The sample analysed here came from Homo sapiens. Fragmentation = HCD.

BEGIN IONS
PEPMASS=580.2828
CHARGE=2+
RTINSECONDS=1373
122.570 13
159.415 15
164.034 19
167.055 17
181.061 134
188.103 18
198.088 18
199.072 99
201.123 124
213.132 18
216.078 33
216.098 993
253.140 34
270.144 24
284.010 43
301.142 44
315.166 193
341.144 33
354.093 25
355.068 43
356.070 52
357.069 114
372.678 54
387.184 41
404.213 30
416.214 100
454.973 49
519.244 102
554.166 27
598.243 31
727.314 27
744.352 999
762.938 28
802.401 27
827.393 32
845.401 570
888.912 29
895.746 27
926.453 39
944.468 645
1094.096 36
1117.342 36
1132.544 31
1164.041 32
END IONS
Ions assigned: [(404.213, "y(3)"), (519.244, "y(4)"), (744.352, "y(6)"), (372.678, "y(6)++"), (845.401, "y(7)"), (944.468, "y(8)"), (216.098, "b(2)"), (315.166, "b(3)"), (416.214, "b(4)"), (387.184, "y(3)-NH3"), (827.393, "y(7)-H2O"), (926.453, "y(8)-H2O"), (198.088, "b(2)-H2O"), (199.072, "b(2)-NH3"), (188.103, "a(2)"), (201.123, "int(VT)"), (341.144, "int(PQD)"), (598.243, "int(PQDQE)")]
Sequence: SQVTPQDQEK (very high)
Theoretical neutral mass: 1158.5517 Da
Precursor mass error: -0.5 ppm
Explained intensity: 81%
Organism: Homo sapiens
Residues whose order the peaks leave open: S1-Q2, P5-Q6, Q8-K10